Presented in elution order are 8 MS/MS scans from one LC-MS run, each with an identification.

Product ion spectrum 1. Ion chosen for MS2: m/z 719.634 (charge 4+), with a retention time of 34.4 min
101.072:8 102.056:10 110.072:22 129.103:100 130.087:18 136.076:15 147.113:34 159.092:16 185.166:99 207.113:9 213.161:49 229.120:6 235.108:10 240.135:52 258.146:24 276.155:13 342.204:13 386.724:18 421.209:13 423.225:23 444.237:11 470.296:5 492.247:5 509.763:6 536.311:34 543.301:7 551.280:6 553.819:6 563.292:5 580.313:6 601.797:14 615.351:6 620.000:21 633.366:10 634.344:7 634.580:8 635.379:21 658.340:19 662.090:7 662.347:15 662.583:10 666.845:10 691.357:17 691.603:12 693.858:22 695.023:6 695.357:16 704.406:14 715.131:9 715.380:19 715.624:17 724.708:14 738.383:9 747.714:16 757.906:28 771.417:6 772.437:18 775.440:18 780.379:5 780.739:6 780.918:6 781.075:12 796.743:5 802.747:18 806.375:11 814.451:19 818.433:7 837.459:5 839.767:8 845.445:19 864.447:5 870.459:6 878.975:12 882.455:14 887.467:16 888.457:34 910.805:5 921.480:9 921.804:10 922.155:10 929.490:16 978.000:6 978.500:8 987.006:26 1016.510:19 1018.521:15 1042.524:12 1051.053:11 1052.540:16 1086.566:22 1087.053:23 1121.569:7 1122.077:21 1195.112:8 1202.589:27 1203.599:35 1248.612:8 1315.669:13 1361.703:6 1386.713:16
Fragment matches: 147.11 (y1), 276.16 (y2), 423.23 (y3), 536.31 (y4), 635.38 (y5), 772.44 (y6), 386.72 (y6²⁺), 887.47 (y7), 444.24 (y7²⁺), 1016.51 (y8), 1202.59 (y9), 601.80 (y9²⁺), 1315.67 (y10), 658.34 (y10²⁺), 1386.71 (y11), 693.86 (y11²⁺), 757.91 (y12²⁺), 814.45 (y13²⁺), 543.30 (y13³⁺), 878.98 (y14²⁺), 929.49 (y15²⁺), 620.00 (y15³⁺), 987.01 (y16²⁺), 1051.05 (y17²⁺), 1086.57 (y18²⁺), 724.71 (y18³⁺), 1122.08 (y19²⁺), 1203.60 (y20²⁺), 802.75 (y20³⁺), 845.45 (y21³⁺), 888.46 (y22³⁺), 921.48 (y23³⁺), 691.36 (y23⁴⁺), 213.16 (b2), 342.20 (b3), 470.30 (b4), 633.37 (b5), 704.41 (b6), 775.44 (b7), 1018.52 (b9), 509.76 (b9²⁺), 1248.61 (b11), 1361.70 (b12), 780.92 (b14²⁺), 837.46 (b15²⁺), 1052.54 (b18²⁺), 747.71 (b19³⁺), 780.74 (b20³⁺), 818.43 (b21³⁺), 129.10 (y1-H2O), 130.09 (y1-NH3), 258.15 (y2-H2O), 870.46 (y14-NH3²⁺), 978.00 (y16-H2O²⁺), 978.50 (y16-NH3²⁺), 1042.52 (y17-NH3²⁺), 615.35 (b5-H2O), 551.28 (b10-H2O²⁺), 185.17 (a2), 715.13 (precursor-H2O⁴⁺), 715.38 (precursor-NH3⁴⁺), 207.11 (int. YA-CO), 229.12 (int. VE), 235.11 (int. YA), 421.21 (int. EKY), 492.25 (int. EKYA), 101.07 (Imm-Q), 102.06 (Imm-E), 110.07 (Imm-H), 136.08 (Imm-Y), 159.09 (Imm-W), 691.60 (y23⁴⁺ iso1), 715.62 (precursor-NH3⁴⁺ iso1), 781.08 (b20³⁺ iso1)
Putative IDs:
1. LVEKYAAQDTELKALWEDHVLFEK, probability 0.99
Theoretical neutral mass: 2874.4804 Da
Intensity explained: 83%
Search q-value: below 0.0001
Organism: Nitratidesulfovibrio vulgaris

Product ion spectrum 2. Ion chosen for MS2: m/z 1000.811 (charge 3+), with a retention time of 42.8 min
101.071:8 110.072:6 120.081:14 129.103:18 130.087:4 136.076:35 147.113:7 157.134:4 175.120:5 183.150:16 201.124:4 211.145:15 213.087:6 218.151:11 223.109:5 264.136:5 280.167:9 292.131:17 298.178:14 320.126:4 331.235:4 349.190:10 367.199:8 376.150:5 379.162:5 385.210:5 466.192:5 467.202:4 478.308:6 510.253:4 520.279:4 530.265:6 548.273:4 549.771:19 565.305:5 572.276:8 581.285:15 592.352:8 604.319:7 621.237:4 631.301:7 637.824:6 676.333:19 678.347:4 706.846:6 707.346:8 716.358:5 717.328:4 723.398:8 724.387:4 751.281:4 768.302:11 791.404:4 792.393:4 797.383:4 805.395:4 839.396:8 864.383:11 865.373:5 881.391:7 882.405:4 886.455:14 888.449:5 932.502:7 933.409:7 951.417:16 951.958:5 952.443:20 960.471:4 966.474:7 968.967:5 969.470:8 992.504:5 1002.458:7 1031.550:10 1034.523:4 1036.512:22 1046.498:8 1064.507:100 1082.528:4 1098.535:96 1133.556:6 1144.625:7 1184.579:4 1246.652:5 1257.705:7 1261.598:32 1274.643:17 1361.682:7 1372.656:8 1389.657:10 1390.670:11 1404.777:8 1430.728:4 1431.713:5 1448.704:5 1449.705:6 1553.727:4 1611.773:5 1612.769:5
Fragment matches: 147.11 (y1), 218.15 (y2), 331.24 (y3), 478.31 (y4), 592.35 (y5), 723.40 (y6), 886.46 (y7), 1098.54 (y9), 549.77 (y9²⁺), 1261.60 (y10), 631.30 (y10²⁺), 1389.66 (y11), 968.97 (y16²⁺), 717.33 (b7), 864.38 (b8), 951.42 (b9), 1064.51 (b10), 581.29 (b11²⁺), 1274.64 (b12), 637.82 (b12²⁺), 1361.68 (b13), 1448.70 (b14), 1611.77 (b15), 951.96 (b17²⁺), 129.10 (y1-H2O), 130.09 (y1-NH3), 201.12 (y2-NH3), 1133.56 (y19-H2O²⁺), 1184.58 (y20-NH3²⁺), 933.41 (b9-H2O), 467.20 (b9-H2O²⁺), 1046.50 (b10-H2O), 572.28 (b11-H2O²⁺), 797.38 (b15-H2O²⁺), 1036.51 (a10), 1246.65 (a12), 183.15 (int. LP-CO), 211.15 (int. LP), 213.09 (int. PD), 264.14 (int. YQ-CO), 280.17 (int. SLP-H2O), 292.13 (int. YQ), 298.18 (int. SLP), 376.15 (int. YPD), 379.16 (int. SYQ), 385.21 (int. PLSS), 466.19 (int. SSYQ), 548.27 (int. PLSSY), 621.24 (int. PDYMN), 676.33 (int. PLSSYQ), 768.30 (int. PDYMNF), 101.07 (Imm-Q), 120.08 (Imm-F), 136.08 (Imm-Y), 969.47 (y16²⁺ iso1), 1390.67 (y11 iso1), 1449.71 (b14 iso1), 1612.77 (b15 iso1)
Putative IDs:
1. TGDGRETFSLPLSSYQYPDYMNFIAK, probability 0.99
Theoretical neutral mass: 2999.4011 Da
Intensity explained: 75%
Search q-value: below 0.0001
Organism: Nitratidesulfovibrio vulgaris

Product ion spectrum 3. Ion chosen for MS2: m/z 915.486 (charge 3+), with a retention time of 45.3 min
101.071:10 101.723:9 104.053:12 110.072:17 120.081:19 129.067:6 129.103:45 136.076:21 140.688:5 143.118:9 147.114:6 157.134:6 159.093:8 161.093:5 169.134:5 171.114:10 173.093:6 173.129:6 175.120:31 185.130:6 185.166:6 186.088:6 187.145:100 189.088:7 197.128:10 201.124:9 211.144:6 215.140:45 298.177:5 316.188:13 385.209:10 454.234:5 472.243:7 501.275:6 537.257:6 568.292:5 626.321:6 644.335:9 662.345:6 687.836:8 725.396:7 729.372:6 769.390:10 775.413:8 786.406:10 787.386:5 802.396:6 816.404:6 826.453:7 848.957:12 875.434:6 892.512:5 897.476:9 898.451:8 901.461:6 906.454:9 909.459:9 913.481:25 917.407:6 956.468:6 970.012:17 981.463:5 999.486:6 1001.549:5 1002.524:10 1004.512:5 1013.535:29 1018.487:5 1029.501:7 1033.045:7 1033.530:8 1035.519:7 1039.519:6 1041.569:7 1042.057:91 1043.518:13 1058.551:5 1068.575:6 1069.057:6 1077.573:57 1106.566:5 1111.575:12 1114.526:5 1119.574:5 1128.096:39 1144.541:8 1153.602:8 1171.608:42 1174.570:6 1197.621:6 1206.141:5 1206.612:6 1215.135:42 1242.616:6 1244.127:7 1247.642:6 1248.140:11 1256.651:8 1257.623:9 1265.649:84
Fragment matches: 175.12 (y1), 775.41 (y14²⁺), 848.96 (y15²⁺), 913.48 (y16²⁺), 970.01 (y17²⁺), 1013.54 (y18²⁺), 1077.57 (y20²⁺), 1128.10 (y21²⁺), 1171.61 (y22²⁺), 1215.14 (y23²⁺), 1265.65 (y24²⁺), 215.14 (b2), 316.19 (b3), 662.35 (b7), 1042.06 (b20²⁺), 1004.51 (y18-H2O²⁺), 1068.58 (y20-H2O²⁺), 1069.06 (y20-NH3²⁺), 1119.57 (y21-NH3²⁺), 1206.61 (y23-NH3²⁺), 1256.65 (y24-H2O²⁺), 197.13 (b2-H2O), 298.18 (b3-H2O), 385.21 (b4-H2O), 472.24 (b5-H2O), 644.34 (b7-H2O), 901.46 (b10-H2O), 1033.05 (b20-H2O²⁺), 1033.53 (b20-NH3²⁺), 187.15 (a2), 909.46 (precursor-H2O³⁺), 101.07 (int. AG-CO), 129.07 (int. AG), 143.12 (int. GL-CO), 161.09 (int. TS-CO), 171.11 (int. GL), 173.09 (int. TA), 173.13 (int. SI-CO), 189.09 (int. TS), 201.12 (int. SI), 120.08 (Imm-F)
Putative IDs:
1. TITSSTAGSIEFTGLFDRVVVTATDR, probability 0.90
Theoretical neutral mass: 2743.4028 Da
Intensity explained: 64%
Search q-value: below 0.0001
Organism: Nitratidesulfovibrio vulgaris

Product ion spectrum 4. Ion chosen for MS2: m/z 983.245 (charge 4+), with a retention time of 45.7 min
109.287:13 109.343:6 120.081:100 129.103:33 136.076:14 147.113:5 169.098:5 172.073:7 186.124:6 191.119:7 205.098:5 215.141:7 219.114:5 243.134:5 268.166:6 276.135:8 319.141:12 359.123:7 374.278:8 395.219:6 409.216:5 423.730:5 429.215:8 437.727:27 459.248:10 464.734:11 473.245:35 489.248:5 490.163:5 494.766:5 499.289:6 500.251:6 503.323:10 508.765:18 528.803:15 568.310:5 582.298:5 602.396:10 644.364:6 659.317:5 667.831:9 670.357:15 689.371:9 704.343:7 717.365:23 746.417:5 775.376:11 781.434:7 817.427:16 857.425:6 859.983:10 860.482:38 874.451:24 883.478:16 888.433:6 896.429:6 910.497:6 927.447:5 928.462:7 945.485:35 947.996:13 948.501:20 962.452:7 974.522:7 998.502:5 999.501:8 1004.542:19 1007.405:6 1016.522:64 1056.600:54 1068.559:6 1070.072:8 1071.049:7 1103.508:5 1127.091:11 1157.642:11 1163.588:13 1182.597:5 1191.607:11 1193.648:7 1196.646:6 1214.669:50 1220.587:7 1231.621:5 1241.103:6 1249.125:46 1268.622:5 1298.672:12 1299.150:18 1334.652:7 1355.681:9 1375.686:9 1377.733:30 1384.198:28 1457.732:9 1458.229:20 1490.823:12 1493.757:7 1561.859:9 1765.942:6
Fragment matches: 147.11 (y1), 374.28 (y3), 503.32 (y4), 602.40 (y5), 1056.60 (y9), 528.80 (y9²⁺), 1157.64 (y10), 1214.67 (y11), 1377.73 (y12), 689.37 (y12²⁺), 1490.82 (y13), 1561.86 (y14), 781.43 (y14²⁺), 1765.94 (y16), 883.48 (y16²⁺), 948.00 (y17²⁺), 1004.54 (y18²⁺), 1070.07 (y19²⁺), 1127.09 (y20²⁺), 1191.61 (y21²⁺), 1249.13 (y22²⁺), 1298.67 (y23²⁺), 1355.68 (y24²⁺), 1384.20 (y25²⁺), 1457.73 (y26²⁺), 499.29 (b5), 670.36 (b7), 817.43 (b8), 409.22 (b8²⁺), 874.45 (b9), 437.73 (b9²⁺), 945.49 (b10), 473.25 (b10²⁺), 1016.52 (b11), 508.77 (b11²⁺), 1163.59 (b12), 582.30 (b12²⁺), 1334.65 (b14), 667.83 (b14²⁺), 717.37 (b15²⁺), 896.43 (b18²⁺), 1220.59 (b24²⁺), 129.10 (y1-H2O), 1196.65 (y11-H2O), 1182.60 (y21-H2O²⁺), 1375.69 (y25-NH3²⁺), 857.43 (b9-NH3), 429.22 (b9-NH3²⁺), 928.46 (b10-NH3), 464.73 (b10-NH3²⁺), 998.50 (b11-H2O), 999.50 (b11-NH3), 500.25 (b11-NH3²⁺), 659.32 (b14-NH3²⁺), 172.07 (int. GN), 191.12 (int. AF-CO), 205.10 (int. FG), 215.14 (int. LE-CO), 219.11 (int. AF), 243.13 (int. LE), 276.14 (int. FGA), 319.14 (int. GNF), 359.12 (int. DEN), 490.16 (int. DENM), 120.08 (Imm-F), 136.08 (Imm-Y), 948.50 (y17²⁺ iso1), 1458.23 (y26²⁺ iso1)
Putative IDs:
1. AGLKEGNFGAAFGNVDENMLEGFALYGTPEEVVEKVK, probability 0.99
Theoretical neutral mass: 3928.9193 Da
Intensity explained: 81%
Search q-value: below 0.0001
Organism: Methanococcus maripaludis

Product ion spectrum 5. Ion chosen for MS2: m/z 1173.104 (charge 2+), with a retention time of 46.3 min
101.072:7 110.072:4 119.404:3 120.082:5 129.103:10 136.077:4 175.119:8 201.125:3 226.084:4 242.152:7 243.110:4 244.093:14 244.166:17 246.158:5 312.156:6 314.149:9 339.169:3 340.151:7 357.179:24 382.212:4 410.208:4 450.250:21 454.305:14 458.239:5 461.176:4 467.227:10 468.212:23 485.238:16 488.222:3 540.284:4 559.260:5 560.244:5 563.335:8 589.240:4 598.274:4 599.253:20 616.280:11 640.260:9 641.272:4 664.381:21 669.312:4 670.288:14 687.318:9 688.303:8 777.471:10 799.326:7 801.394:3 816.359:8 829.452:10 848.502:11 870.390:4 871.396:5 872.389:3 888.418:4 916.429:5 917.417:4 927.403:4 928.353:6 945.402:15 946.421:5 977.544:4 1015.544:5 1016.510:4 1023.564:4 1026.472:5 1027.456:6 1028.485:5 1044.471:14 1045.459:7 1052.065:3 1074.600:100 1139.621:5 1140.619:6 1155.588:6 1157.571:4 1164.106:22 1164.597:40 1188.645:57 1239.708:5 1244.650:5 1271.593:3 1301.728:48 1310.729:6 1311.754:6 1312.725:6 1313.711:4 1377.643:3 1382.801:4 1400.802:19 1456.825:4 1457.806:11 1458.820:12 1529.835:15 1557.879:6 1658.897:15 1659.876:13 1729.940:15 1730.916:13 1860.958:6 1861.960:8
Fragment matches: 175.12 (y1), 246.16 (y2), 450.25 (y4), 563.34 (y5), 664.38 (y6), 777.47 (y7), 848.50 (y8), 977.54 (y9), 1074.60 (y10), 1188.65 (y11), 1301.73 (y12), 1400.80 (y13), 1529.84 (y14), 1658.90 (y15), 1729.94 (y16), 1860.96 (y17), 244.09 (b2), 357.18 (b3), 485.24 (b4), 616.28 (b5), 687.32 (b6), 816.36 (b7), 945.40 (b8), 1044.47 (b9), 1157.57 (b10), 1271.59 (b11), 1382.80 (y13-H2O), 226.08 (b2-H2O), 339.17 (b3-H2O), 340.15 (b3-NH3), 467.23 (b4-H2O), 468.21 (b4-NH3), 598.27 (b5-H2O), 599.25 (b5-NH3), 669.31 (b6-H2O), 670.29 (b6-NH3), 799.33 (b7-NH3), 927.40 (b8-H2O), 1026.47 (b9-H2O), 1027.46 (b9-NH3), 101.07 (a1), 1164.11 (precursor-H2O²⁺), 1164.60 (precursor-NH3²⁺), 242.15 (int. IQ), 461.18 (int. MAEE), 488.22 (int. DIQM), 120.08 (Imm-F), 1861.96 (y17 iso1)
Putative IDs:
1. QDIQMAEEVLNPEALTIGFAR, probability 0.99
Theoretical neutral mass: 2344.1733 Da
Intensity explained: 69%
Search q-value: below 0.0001
Organism: Nitratidesulfovibrio vulgaris

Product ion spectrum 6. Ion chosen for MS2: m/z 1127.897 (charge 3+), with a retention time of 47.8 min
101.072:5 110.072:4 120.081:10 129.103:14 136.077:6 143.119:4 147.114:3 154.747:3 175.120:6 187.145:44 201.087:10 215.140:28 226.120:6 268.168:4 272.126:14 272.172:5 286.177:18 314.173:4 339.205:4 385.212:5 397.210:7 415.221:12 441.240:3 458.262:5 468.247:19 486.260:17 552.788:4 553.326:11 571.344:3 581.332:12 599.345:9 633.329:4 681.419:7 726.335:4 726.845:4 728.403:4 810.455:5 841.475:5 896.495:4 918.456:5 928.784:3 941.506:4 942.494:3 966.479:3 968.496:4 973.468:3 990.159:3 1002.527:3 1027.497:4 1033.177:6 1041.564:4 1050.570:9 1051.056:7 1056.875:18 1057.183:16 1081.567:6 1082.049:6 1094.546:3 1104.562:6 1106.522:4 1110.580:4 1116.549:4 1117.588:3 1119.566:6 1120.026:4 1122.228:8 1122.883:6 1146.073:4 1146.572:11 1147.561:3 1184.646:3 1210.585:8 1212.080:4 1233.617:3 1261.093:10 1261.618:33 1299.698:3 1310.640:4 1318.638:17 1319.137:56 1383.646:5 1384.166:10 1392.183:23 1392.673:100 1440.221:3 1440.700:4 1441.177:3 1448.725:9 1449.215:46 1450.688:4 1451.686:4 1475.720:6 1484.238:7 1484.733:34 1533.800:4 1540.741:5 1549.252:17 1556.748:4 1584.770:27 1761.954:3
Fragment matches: 175.12 (y1), 553.33 (y5), 681.42 (y6), 810.46 (y7), 941.51 (y8), 1104.56 (y9), 552.79 (y9²⁺), 1233.62 (y10), 1451.69 (y12), 726.34 (y12²⁺), 918.46 (y15²⁺), 1081.57 (y18²⁺), 1146.07 (y19²⁺), 1210.59 (y20²⁺), 1318.64 (y22²⁺), 1392.18 (y23²⁺), 1448.73 (y24²⁺), 1484.24 (y25²⁺), 215.14 (b2), 286.18 (b3), 415.22 (b4), 486.26 (b5), 599.35 (b6), 1383.65 (y23-NH3²⁺), 1440.22 (y24-NH3²⁺), 1475.72 (y25-NH3²⁺), 268.17 (b3-H2O), 397.21 (b4-H2O), 468.25 (b5-H2O), 581.33 (b6-H2O), 728.40 (b7-H2O), 1212.08 (b21-H2O²⁺), 187.15 (a2), 458.26 (a5), 1122.23 (precursor-NH3³⁺), 272.13 (int. AEA), 314.17 (int. LAE), 385.21 (int. LAEA), 110.07 (Imm-H), 120.08 (Imm-F), 136.08 (Imm-Y)
Putative IDs:
1. TLAEALFDTEENIVRLDMSEYMEKHAVAR, probability 0.99
Theoretical neutral mass: 3380.6381 Da
Intensity explained: 39%
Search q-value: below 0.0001
Organism: Nitratidesulfovibrio vulgaris

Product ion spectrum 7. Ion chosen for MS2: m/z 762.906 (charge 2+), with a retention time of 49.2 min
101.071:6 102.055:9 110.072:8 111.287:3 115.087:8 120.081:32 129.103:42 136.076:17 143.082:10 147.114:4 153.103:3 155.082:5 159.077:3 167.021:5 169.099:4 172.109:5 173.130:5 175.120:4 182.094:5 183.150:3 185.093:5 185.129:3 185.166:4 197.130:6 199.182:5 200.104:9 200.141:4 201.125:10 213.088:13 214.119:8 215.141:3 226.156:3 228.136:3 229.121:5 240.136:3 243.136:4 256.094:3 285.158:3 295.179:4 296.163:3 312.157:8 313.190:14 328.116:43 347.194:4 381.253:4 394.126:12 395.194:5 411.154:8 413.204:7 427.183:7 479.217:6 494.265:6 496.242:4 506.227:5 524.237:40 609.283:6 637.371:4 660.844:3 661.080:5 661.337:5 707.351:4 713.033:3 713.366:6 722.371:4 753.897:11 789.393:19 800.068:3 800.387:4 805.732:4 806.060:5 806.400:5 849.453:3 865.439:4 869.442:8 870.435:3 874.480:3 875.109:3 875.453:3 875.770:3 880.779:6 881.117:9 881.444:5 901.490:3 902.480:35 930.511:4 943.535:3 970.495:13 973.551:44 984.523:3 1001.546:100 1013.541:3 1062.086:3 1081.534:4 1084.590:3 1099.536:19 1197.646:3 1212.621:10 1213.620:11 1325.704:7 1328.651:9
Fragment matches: 147.11 (y1), 347.19 (y3), 494.27 (y4), 609.28 (y5), 722.37 (y6), 869.44 (y7), 970.50 (y8), 1099.54 (y9), 1212.62 (y10), 1325.70 (y11), 200.10 (b2), 313.19 (b3), 129.10 (y1-H2O), 1081.53 (y9-H2O), 182.09 (b2-H2O), 295.18 (b3-H2O), 296.16 (b3-NH3), 1013.54 (b9-H2O), 101.07 (a1), 172.11 (a2), 753.90 (precursor-H2O²⁺), 102.06 (Imm-E), 120.08 (Imm-F), 1213.62 (y10 iso1)
Putative IDs:
1. QALIETFIDFAEK, probability 0.98
Theoretical neutral mass: 1523.7872 Da
Intensity explained: 27%
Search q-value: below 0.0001
Organism: Nitratidesulfovibrio vulgaris

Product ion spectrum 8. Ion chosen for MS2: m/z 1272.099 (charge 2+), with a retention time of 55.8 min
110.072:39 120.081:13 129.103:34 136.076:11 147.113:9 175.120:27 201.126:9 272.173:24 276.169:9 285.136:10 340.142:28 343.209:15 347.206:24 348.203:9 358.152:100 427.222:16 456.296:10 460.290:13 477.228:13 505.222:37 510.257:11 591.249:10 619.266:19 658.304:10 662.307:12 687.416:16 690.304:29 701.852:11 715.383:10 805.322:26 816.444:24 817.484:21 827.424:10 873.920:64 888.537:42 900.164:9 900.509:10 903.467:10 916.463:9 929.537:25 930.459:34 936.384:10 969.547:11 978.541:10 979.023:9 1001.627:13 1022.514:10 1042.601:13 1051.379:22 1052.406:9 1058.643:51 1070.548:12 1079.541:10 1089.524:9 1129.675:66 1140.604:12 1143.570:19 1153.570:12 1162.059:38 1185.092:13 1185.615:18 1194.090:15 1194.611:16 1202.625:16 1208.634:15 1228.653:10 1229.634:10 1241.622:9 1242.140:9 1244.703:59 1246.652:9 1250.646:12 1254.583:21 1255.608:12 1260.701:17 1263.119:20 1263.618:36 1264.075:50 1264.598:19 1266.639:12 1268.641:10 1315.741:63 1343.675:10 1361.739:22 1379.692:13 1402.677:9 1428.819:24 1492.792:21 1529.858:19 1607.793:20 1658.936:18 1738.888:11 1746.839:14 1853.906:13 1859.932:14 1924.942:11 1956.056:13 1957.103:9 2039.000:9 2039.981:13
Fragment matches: 175.12 (y1), 276.17 (y2), 347.21 (y3), 460.29 (y4), 687.42 (y6), 816.44 (y7), 929.54 (y8), 1129.68 (y10), 1260.70 (y11), 1361.74 (y12), 1492.79 (y13), 1607.79 (y14), 1738.89 (y15), 1853.91 (y16), 1924.94 (y17), 2039.00 (y18), 1162.06 (y20²⁺), 358.15 (b3), 505.22 (b4), 619.27 (b5), 690.30 (b6), 805.32 (b7), 936.38 (b8), 1051.38 (b9), 340.14 (b3-H2O), 477.23 (a4), 662.31 (a6), 110.07 (Imm-H), 120.08 (Imm-F), 136.08 (Imm-Y)
Putative IDs:
1. GYHFNADMDMTMSLLENLIATR, probability 0.99
Theoretical neutral mass: 2542.1655 Da
Intensity explained: 38%
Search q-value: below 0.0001
Organism: Nitratidesulfovibrio vulgaris

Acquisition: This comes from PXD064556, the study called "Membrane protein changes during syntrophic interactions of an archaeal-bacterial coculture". The study's record names Nitratidesulfovibrio vulgaris str. Hildenborough and Methanococcus maripaludis S2. Sample conditions: material: whole cells; medium: CCMA medium, anaerobic, 37 °C; time: stationary phase. Peptides were generated by digestion with trypsin. Spectra from Orbitrap Exploris 480, fragmentation method HCD.